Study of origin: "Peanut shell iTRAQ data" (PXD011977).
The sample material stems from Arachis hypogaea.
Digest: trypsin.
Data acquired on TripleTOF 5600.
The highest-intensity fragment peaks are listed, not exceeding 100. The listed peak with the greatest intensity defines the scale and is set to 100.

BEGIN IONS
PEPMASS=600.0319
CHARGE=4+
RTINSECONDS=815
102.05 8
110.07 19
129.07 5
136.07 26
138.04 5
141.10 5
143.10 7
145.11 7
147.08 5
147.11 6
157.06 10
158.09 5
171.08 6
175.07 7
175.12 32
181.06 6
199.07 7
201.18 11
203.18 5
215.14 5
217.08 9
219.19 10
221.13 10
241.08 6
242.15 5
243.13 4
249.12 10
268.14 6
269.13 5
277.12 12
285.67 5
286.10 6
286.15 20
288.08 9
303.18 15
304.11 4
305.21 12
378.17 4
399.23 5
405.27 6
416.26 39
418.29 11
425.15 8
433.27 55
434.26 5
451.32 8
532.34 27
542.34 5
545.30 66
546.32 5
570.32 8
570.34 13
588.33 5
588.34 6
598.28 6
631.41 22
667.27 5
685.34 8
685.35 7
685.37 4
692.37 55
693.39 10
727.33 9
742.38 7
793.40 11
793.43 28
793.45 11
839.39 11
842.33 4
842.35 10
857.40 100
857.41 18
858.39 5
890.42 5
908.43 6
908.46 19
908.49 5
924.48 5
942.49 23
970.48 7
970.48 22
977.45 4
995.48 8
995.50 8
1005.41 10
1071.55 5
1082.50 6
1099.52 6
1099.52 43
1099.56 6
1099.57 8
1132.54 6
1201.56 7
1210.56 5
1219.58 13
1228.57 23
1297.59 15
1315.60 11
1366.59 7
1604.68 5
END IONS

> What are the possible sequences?
1. (+304.21)-QHN(+0.98)GDIEESSSDTFEIQR | 98%

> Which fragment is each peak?
102.05 [E immonium], 110.07 [H immonium], 158.09 [y1-17], 175.12 [y1], 199.07 [int ES-18], 215.14 [int IE-28], 217.08 [int ES], 221.13 [int TF-28], 242.15 [int IQ], 243.13 [int IE], 249.12 [int TF], 277.12 [int FE], 285.67 [b2(2+)], 286.10 [int ESS-18], 286.15 [y2-17], 288.08 [int N(+0.98)GD], 303.18 [y2], 304.11 [int ESS], 305.21 [intact tag], 378.17 [int TFE], 399.23 [y3-17], 416.26 [y3], 433.27 [b1], 542.34 [a2], 545.30 [y4], 570.34 [b2], 685.35 [b3], 692.37 [y5], 742.38 [b4], 793.43 [y6], 839.39 [b5-18], 857.41 [b5], 890.42 [y7-18], 908.46 [y7], 942.49 [a6], 970.48 [b6], 977.45 [y8-18], 995.48 [y8], 1082.50 [y9], 1099.52 [b7], 1210.56 [b8-18], 1228.57 [b8], 1297.59 [b9-18], 1315.60 [b9], 1604.68 [b12]